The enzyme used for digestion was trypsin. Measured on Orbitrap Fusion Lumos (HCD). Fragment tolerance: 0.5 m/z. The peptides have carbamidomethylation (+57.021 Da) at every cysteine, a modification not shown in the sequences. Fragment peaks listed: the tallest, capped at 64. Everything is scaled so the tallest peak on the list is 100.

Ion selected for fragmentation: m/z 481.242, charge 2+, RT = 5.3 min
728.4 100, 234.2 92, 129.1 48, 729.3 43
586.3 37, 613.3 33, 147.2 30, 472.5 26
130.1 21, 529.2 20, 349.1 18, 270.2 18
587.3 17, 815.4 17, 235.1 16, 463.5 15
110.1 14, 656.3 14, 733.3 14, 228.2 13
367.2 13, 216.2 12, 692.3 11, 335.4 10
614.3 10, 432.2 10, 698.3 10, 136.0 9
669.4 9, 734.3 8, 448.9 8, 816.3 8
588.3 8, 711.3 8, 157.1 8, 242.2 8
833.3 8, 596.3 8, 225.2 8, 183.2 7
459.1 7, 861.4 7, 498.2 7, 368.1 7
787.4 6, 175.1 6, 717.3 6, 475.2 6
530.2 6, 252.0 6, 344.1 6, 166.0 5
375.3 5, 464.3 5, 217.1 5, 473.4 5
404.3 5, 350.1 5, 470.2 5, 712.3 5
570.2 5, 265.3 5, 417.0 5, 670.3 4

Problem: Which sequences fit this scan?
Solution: RIPMDDSK
Assignment confidence: 99%

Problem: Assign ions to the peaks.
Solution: a1 = 129.1, y1 = 147.2, y2-18 = 216.2, y2 = 234.2, a2 = 242.2, b2 = 270.2, y3 = 349.1, y3 M+1 = 350.1, b3 = 367.2, precursor-18^2+ = 472.5, b4 = 498.2, b5-17 = 596.3, b5 = 613.3, b5 M+1 = 614.3, y6 = 692.3, b6-17 = 711.3, b6-17 M+1 = 712.3, b6 = 728.4, b6 M+1 = 729.3, b7 = 815.4, b7 M+1 = 816.3

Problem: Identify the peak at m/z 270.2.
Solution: It is b2 at m/z 270.2: the first 2 residues (RI), charge 1+.

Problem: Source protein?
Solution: Voltage-dependent calcium channel gamma-1 subunit (CACNG1, Q06432), residues 60 to 67.

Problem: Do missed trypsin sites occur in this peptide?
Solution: 1 missed: after R1.

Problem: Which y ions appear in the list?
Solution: y1, y2, y3 and y6.